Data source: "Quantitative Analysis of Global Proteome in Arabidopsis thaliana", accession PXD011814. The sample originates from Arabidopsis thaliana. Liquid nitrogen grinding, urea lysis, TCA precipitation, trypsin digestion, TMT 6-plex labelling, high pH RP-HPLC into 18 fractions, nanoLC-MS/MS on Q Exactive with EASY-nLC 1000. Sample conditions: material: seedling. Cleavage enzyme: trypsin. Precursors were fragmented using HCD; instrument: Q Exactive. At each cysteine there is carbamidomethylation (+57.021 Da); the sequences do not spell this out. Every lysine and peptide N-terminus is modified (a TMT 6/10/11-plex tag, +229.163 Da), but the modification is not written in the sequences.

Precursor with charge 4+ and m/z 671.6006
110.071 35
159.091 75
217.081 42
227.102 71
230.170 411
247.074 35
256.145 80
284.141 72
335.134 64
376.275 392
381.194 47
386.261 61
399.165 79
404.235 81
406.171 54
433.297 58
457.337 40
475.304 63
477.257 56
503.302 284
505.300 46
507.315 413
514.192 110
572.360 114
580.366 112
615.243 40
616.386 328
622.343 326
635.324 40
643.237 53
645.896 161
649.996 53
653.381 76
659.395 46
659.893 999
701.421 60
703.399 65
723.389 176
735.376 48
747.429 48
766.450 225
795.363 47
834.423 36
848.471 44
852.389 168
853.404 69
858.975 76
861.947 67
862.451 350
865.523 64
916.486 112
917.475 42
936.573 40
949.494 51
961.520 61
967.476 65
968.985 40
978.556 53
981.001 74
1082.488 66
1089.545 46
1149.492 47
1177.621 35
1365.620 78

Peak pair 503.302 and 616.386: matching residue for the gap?
Subtraction gives 113.084, which matches the residue mass of leucine or isoleucine (L/I) (113.084).

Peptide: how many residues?
The peptide has 17 residues.

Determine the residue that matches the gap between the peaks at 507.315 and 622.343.
For a gap of 115.028, the match is aspartate (D), with residue mass 115.027.

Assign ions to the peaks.
  376.275 y1 +K
  507.315 y2 +M
  622.343 y3 +D
  723.389 y4 +T
  1082.488 y7 +DDE
  1365.620 y9 +PW
  861.947 y10++ +K
  968.985 y12++ +DV
  404.235 b2 +SS
  503.302 b3 +V
  616.386 b4 +L
  747.429 b5 +M
  862.451 b6 +D
  961.520 b7 +V
  659.893 b8++ +K
  858.975 b11++ +PWD
  916.486 b12++ +D
  981.001 b13++ +E
  834.423 y5-H2O
  475.304 a3
  217.081 int(TD)
  247.074 int(MD)
  256.145 int(PW-CO)
  284.141 int(PW)
  399.165 int(PWD)
  514.192 int(PWDD)
  572.360 int(DVK)
  643.237 int(PWDDE)
  703.399 int(MDVK)
  159.091 imm. W
  230.170 whole tag

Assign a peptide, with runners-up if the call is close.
{"SSVLMDVKPWDDETDMK": "99%"}

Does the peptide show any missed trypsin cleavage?
There are none.

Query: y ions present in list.
y1, y2, y3, y4, y7, y9, y10 and y12.